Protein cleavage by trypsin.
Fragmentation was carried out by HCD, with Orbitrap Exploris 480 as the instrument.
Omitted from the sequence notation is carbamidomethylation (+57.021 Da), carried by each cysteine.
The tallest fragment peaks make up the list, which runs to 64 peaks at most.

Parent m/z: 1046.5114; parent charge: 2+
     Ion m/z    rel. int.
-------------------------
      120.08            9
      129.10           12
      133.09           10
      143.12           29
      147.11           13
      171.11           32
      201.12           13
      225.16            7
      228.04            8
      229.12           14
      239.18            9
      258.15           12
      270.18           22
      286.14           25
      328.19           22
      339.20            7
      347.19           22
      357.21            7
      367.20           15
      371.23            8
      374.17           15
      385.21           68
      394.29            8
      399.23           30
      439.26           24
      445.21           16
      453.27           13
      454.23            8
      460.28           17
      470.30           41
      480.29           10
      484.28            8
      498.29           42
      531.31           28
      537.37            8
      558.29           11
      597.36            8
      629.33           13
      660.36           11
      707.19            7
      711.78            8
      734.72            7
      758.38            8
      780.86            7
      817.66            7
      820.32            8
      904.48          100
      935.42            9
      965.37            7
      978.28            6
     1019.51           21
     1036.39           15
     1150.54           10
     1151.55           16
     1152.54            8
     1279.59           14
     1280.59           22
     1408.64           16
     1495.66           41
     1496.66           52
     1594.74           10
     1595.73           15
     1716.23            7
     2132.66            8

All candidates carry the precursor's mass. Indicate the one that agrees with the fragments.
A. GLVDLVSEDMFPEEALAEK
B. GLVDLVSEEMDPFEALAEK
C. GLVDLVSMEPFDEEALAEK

Answer: B
b and y ions with a match: 14 for A, 17 for B and 13 for C.

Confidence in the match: 99%
Labelled peaks: 904.48: y8, 385.21: b4, 1496.66: y13 iso1, 498.29: b5, 470.30: a5, 1495.66: y13, 171.11: b2, 143.12: a2, 531.31: y5, 270.18: b3, 347.19: y3, 328.19: int(LVD), 1019.51: y9, 460.28: y4, 445.21: int(PFEA), 1408.64: y12, 367.20: b4-H2O, 1595.73: y14 iso1, 374.17: int(PFE), 229.12: int(DL), 1279.59: y11, 147.11: y1, 629.33: int(PFEALA), 201.12: int(DL-CO), 129.10: y1-H2O, 258.15: y2-H2O, 558.29: int(PFEAL), 660.36: y6, 480.29: b5-H2O, 1594.74: y14, 1150.54: y10, 120.08: imm(F), 597.36: b6, 357.21: a4